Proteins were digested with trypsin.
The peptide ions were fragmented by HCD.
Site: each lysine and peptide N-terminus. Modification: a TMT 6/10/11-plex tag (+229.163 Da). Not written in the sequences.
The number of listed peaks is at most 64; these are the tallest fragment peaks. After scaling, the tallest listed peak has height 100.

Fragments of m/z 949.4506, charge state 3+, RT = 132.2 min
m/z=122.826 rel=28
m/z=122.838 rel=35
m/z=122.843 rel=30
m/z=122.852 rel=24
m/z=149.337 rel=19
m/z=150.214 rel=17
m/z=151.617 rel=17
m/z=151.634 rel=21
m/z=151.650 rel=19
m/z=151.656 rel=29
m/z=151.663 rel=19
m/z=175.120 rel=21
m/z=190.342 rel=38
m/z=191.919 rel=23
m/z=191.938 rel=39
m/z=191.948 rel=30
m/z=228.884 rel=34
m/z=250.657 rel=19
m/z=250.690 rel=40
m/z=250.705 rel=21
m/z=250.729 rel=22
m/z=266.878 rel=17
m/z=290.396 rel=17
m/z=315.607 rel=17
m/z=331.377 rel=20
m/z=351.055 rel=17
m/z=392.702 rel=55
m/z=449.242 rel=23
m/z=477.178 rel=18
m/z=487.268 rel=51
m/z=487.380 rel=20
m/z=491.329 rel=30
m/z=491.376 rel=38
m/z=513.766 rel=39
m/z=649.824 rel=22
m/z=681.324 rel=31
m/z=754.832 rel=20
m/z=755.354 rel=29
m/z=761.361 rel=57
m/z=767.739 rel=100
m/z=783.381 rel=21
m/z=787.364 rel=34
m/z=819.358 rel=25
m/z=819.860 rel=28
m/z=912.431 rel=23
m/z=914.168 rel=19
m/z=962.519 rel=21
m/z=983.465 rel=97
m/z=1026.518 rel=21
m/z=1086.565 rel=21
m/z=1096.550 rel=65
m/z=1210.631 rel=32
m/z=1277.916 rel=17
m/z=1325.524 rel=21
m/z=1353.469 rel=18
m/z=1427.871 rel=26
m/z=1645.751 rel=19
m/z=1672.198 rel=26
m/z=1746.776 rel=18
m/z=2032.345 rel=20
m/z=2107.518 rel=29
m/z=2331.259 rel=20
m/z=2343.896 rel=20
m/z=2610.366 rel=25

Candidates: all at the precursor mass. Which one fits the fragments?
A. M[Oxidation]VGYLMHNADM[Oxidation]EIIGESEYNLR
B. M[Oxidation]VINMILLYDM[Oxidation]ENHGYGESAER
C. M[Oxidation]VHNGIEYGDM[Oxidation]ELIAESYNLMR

It's C: M[Oxidation]VHNGIEYGDM[Oxidation]ELIAESYNLMR.

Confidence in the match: very high
Fragment ions:
983.465	y8
1096.550	y9
392.702	b5²⁺
513.766	b7²⁺
681.324	b10²⁺
819.860	b12²⁺ 13C
819.358	b12²⁺
449.242	b6²⁺
912.431	y7
1026.518	b7
783.381	y6
175.120	y1
754.832	b11²⁺